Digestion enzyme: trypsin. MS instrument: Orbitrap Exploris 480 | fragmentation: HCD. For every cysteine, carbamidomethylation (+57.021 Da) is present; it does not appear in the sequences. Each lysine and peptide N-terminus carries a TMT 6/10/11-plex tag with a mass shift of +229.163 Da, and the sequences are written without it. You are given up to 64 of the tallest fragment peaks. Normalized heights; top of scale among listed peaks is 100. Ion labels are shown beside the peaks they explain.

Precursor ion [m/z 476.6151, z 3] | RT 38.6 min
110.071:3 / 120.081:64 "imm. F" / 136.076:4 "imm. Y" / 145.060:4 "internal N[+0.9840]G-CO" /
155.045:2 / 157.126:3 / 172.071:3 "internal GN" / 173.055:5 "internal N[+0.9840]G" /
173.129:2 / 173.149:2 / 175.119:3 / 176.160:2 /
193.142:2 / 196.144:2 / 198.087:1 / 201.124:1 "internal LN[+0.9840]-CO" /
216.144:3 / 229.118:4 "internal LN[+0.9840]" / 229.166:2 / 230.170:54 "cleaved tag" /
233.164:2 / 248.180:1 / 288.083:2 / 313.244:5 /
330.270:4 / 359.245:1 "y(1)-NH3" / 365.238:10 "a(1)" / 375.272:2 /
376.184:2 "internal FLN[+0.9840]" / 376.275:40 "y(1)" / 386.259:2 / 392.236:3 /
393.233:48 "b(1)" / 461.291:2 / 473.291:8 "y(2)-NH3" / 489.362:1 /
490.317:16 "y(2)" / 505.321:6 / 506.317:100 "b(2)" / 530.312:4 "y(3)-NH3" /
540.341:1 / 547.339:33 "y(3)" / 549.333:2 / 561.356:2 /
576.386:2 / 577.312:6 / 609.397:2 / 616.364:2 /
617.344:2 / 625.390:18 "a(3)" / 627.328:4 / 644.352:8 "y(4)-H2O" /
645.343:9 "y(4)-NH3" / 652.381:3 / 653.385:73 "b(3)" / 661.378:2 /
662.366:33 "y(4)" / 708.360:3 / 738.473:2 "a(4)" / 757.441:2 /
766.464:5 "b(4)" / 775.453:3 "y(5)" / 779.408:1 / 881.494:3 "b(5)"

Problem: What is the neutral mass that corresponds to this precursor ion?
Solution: Applying (m/z − 1.00728) × 3 yields 1426.823 Da.

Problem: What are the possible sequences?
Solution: YLFLN[+0.9840]GNK (99%)

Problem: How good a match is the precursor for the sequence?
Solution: A theoretical m/z of 476.6148 puts the error at +0.6 ppm.